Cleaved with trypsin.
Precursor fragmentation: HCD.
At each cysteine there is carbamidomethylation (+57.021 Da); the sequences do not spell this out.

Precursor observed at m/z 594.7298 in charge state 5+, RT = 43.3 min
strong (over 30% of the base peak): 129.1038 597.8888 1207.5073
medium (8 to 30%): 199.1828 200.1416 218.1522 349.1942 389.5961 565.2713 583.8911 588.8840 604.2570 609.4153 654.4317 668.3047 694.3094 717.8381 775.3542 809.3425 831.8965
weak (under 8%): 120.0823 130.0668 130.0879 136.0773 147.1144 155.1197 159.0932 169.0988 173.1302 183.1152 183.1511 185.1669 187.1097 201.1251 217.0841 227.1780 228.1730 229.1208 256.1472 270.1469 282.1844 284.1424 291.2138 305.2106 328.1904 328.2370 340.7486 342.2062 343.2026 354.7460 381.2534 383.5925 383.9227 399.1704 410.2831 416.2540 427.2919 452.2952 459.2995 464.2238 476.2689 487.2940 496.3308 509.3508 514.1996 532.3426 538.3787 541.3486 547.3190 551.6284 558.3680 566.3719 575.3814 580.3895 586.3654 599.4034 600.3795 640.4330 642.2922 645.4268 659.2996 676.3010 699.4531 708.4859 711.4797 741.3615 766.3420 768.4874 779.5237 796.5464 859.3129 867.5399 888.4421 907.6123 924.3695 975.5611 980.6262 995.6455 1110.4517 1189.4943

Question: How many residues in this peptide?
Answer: 27 residues long.

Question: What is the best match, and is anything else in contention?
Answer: AKKPALVAKSSILLDVKPWDDETDMAK
Est. probability: 0.99

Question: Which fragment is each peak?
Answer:
129.10  y1-H2O+
130.09  y1-NH3+
147.11  y1+
159.09  imm W
169.10  int(PA)
183.12  b2-NH3+
199.18  int(IL-CO)
200.14  b2+
201.13  y2-NH3+
217.08  int(TD)
218.15  y2+
227.18  int(IL)
228.17  int(VK)
229.12  int(LD)
256.15  int(PW-CO)
282.18  int(PAL)
284.14  int(PW)
305.21  b6++
328.19  int(LDV)
328.24  b3+
342.21  int(LLD)
343.20  int(DVK)
349.19  y3+
354.75  b7++
381.25  int(PALV)
399.17  int(PWD)
410.28  int(KPAL)
416.25  int(KSSI)
452.30  int(PALVA)
464.22  y4+
496.33  b5+
514.20  int(PWDD)
532.34  b11-H2O++
541.35  b11++
565.27  y5+
580.39  int(PALVAK)
588.88  b12-H2O++
597.89  b12++
604.26  y10++
609.42  b6+
645.43  b13-H2O++
654.43  b13++
659.30  y11-H2O++
668.30  y11++
676.30  y6-H2O+
694.31  y6+
708.49  b7+
717.84  y12++
766.34  y13-H2O++
768.49  b15++
775.35  y13++
779.52  b8+
809.34  y7+
831.90  y14++
888.44  y15++
907.61  b9+
924.37  y8+
1110.45  y9+
1189.49  y10-H2O+
1207.51  y10+

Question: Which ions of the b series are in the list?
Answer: b2, b3, b5, b6, b7, b8, b9, b11, b12, b13 and b15.